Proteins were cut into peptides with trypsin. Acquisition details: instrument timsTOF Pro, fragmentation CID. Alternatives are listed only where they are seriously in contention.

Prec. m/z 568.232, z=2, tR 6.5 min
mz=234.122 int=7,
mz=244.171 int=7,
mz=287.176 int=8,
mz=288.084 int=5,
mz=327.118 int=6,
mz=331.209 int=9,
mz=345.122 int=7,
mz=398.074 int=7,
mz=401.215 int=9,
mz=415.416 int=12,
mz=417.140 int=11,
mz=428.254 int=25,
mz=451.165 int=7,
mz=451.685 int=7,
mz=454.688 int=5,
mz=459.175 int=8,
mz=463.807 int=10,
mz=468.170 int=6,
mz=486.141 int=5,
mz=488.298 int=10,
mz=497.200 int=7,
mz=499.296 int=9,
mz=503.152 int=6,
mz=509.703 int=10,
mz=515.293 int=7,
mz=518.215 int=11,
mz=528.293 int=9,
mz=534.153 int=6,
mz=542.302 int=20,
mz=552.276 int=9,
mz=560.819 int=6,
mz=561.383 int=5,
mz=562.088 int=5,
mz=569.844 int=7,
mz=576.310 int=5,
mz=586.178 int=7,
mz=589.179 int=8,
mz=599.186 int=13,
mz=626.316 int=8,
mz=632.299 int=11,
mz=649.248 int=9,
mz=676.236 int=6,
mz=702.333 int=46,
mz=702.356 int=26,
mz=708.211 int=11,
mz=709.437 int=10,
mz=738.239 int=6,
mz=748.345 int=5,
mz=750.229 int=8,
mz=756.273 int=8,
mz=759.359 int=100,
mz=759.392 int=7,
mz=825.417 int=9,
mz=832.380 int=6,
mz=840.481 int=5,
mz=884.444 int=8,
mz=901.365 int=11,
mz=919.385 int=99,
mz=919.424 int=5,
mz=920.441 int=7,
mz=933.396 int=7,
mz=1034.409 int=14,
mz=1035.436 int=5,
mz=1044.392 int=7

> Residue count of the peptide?
A total of 10 residues.

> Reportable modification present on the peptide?
Yes, modified as follows: carbamidomethylation on C3 and carbamidomethylation on C5.

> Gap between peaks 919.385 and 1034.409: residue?
The spacing comes out at 115.024. That corresponds to aspartate (D), residue mass 115.027.

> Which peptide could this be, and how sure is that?
TDC(+57.02)GC(+57.02)NPSPK
Match confidence: almost certain

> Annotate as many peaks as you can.
244.171 -> y2 | 428.254 -> y4 | 542.302 -> y5 | 702.333 -> y6 | 759.359 -> y7 | 919.385 -> y8 | 1034.409 -> y9 | 708.211 -> b6 | 901.365 -> y8-H2O | 451.685 -> y8-NH3(2+)

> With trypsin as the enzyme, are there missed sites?
No site was missed.

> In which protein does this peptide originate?
Lipid transfer protein EARLI 1 (EARLI1, Q39176), residues 26 to 35.